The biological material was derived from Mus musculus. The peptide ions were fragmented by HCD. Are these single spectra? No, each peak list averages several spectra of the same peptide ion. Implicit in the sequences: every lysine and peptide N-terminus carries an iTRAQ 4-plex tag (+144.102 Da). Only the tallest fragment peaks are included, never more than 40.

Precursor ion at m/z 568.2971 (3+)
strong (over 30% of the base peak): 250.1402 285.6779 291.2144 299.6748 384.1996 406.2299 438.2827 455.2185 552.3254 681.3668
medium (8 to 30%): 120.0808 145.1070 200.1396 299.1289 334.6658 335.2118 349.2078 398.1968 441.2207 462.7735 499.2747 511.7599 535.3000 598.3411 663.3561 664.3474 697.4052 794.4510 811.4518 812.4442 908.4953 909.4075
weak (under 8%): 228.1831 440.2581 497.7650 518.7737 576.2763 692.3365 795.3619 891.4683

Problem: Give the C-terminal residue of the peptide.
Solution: Lysine, K.

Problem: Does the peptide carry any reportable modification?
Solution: Yes, this peptide carries phosphorylation on S3.

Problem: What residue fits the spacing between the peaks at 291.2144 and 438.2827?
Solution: The difference is 147.0683, which corresponds to phenylalanine (F), residue mass 147.0684.

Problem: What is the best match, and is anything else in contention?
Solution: RES(ph)VVNLENFK
Estimated confidence: high, 99%

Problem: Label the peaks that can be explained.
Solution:
| m/z | ion |
|---|---|
| 120.08 | F immonium |
| 145.11 | cleaved tag |
| 250.14 | b3-H3PO4++ |
| 291.21 | y1+ |
| 299.13 | b3++ |
| 299.67 | b4-H3PO4++ |
| 349.21 | b5-H3PO4++ |
| 398.20 | b5++ |
| 406.23 | b6-H3PO4++ |
| 438.28 | y2+ |
| 455.22 | b6++ |
| 462.77 | b7-H3PO4++ |
| 499.27 | b3-H3PO4+ |
| 511.76 | b7++ |
| 535.30 | y3-NH3+ |
| 552.33 | y3+ |
| 576.28 | b8++ |
| 598.34 | b4-H3PO4+ |
| 663.36 | y4-H2O+ |
| 664.35 | y4-NH3+ |
| 681.37 | y4+ |
| 697.41 | b5-H3PO4+ |
| 794.45 | y5+ |
| 811.45 | b6-H3PO4+ |
| 812.44 | b6-H3PO4+ M+1 |
| 891.47 | y6-NH3+ |
| 908.50 | y6+ |

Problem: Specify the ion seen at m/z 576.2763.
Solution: Peak at m/z 576.2763, assigned b8++: the first 8 residues (RESVVNLE), charge 2+.

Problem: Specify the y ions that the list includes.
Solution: y1, y2, y3, y4, y5 and y6.